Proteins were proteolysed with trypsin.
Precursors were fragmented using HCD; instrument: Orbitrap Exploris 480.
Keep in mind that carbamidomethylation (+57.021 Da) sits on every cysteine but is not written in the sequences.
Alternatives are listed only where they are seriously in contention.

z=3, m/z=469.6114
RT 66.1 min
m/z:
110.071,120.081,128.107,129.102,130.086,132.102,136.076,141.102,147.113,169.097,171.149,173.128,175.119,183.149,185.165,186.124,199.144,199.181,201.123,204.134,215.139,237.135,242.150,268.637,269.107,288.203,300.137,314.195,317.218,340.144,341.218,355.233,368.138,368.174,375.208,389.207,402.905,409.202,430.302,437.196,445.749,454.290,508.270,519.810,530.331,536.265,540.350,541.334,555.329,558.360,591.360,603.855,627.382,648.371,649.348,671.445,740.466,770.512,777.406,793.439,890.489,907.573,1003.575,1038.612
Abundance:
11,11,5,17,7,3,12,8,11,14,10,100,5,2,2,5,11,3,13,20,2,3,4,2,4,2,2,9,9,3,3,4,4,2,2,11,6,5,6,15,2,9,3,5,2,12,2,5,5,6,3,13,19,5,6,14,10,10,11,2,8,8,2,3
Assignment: SIPAMHVIQLLGK
Assignment confidence: very high
Elemental formula: C64H111N17O16S; Calculated mass: 1405.8115 Da; Explained intensity: 68%; Backbone bonds with an ion: 11 of 12; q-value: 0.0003
Identified fragments:
* 147.113 = y1
* 204.134 = y2
* 317.218 = y3
* 430.302 = y4
* 558.360 = y5
* 671.445 = y6
* 770.512 = y7
* 907.573 = y8
* 454.290 = y8++
* 1038.612 = y9
* 519.810 = y9++
* 555.329 = y10++
* 603.855 = y11++
* 402.905 = y11+++
* 201.123 = b2
* 129.102 = y1-H2O
* 130.086 = y1-NH3
* 186.124 = y2-H2O
* 541.334 = y5-NH3
* 173.128 = a2
* 141.102 = PA-CO internal
* 169.097 = PA internal
* 237.135 = HV internal
* 242.150 = IQ internal
* 269.107 = MH internal
* 300.137 = PAM internal
* 340.144 = AMH internal
* 341.218 = VIQ internal
* 355.233 = IQL internal
* 368.174 = MHV internal
* 437.196 = PAMH internal
* 536.265 = PAMHV internal
* 649.348 = PAMHVI internal
* 110.071 = immonium H